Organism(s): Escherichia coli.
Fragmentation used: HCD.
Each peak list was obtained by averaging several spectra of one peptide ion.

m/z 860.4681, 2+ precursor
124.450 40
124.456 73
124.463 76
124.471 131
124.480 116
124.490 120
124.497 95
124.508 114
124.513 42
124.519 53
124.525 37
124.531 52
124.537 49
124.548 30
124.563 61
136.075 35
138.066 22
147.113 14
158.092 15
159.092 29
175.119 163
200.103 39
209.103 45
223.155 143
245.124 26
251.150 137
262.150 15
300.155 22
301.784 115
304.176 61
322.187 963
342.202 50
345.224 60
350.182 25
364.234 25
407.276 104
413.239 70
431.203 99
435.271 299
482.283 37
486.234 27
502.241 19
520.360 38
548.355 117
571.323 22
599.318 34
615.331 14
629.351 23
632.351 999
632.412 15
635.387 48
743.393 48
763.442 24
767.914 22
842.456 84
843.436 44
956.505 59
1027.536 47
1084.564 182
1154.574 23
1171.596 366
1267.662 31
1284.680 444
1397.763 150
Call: LAHILSGAN(+0.98)VNFHGLR (0.95)
Backbone bonds with an ion: 11 of 15
Species: Escherichia coli
Peak annotations:
  158.092 y1-NH3
  175.119 y1
  304.176 b3-H2O
  322.187 b3
  345.224 y3
  364.234 int. HIL
  407.276 a4
  435.271 b4
  482.283 y4
  520.360 a5
  548.355 b5
  629.351 y5
  635.387 b6
  743.393 y6
  763.442 b8
  842.456 y7
  1154.574 y11-H2O
  1267.662 y12-H2O